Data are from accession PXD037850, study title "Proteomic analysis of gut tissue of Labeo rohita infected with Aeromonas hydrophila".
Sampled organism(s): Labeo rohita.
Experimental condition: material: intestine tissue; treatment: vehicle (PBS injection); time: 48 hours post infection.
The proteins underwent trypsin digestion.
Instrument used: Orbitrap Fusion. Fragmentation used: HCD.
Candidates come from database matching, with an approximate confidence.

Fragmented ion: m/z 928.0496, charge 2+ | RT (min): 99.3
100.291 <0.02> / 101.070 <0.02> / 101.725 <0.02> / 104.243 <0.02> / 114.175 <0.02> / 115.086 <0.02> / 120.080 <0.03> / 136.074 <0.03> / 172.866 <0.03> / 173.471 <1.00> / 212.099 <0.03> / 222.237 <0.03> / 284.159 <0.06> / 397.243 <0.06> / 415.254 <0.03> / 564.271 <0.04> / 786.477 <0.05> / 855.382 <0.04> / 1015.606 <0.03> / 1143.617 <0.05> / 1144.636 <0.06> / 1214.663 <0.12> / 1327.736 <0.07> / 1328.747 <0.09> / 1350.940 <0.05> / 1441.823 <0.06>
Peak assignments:
| m/z | ion |
|---|---|
| 786.48 | y7 |
| 1143.62 | y10 +EDI |
| 1214.66 | y11 +A |
| 1327.74 | y12 +L |
| 415.25 | b4 |
| 284.16 | b3-H2O |
| 397.24 | b4-H2O |
| 101.07 | imm(Q) |
| 1328.75 | y12 13C |
Proposed peptide: LTSIILAEDILTGQVLR
Certainty: 90%
Elemental formula: C83H147N21O26
Theoretical neutral mass: 1854.0826 Da
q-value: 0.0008
Precursor neutral mass: 1854.085 Da
Order not fixed by the main ion series: L1-I4, E8-I10, L11-R17